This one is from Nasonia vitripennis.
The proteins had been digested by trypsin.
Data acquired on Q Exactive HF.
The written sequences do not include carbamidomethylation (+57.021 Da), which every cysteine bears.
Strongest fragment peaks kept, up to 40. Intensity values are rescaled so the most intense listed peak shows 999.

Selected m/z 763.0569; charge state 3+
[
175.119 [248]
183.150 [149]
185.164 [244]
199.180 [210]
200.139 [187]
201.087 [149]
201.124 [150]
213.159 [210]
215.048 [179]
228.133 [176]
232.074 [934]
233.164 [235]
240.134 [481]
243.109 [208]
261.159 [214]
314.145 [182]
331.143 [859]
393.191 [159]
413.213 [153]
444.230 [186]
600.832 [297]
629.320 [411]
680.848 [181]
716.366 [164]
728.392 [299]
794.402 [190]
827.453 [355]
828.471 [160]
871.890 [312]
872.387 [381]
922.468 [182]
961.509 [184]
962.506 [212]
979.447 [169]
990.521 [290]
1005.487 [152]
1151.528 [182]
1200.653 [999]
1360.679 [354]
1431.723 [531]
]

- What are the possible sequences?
  1) ACVIANQVACPLYVVHVMSR, almost certain

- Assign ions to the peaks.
  175.119	y1
185.164	VI-CO internal
200.139	QV-CO internal
213.159	VI internal
228.133	QV internal
232.074	b2
243.109	NQ internal
314.145	ANQ internal
331.143	b3
393.191	y3
413.213	ANQV internal
444.230	b4
600.832	y10++
680.848	y11++
716.366	y12++
728.392	y6
827.453	y7
922.468	y16++
990.521	y8
1200.653	y10
1360.679	y11
1431.723	y12

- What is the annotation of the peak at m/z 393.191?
  m/z: 393.191 | Ion: y3 | Description: the last 3 residues (MSR), charge 1+

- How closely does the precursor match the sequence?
  Taking 763.0551 as the calculated m/z, the error equals +2.3 ppm.

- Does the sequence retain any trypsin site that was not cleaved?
  Zero.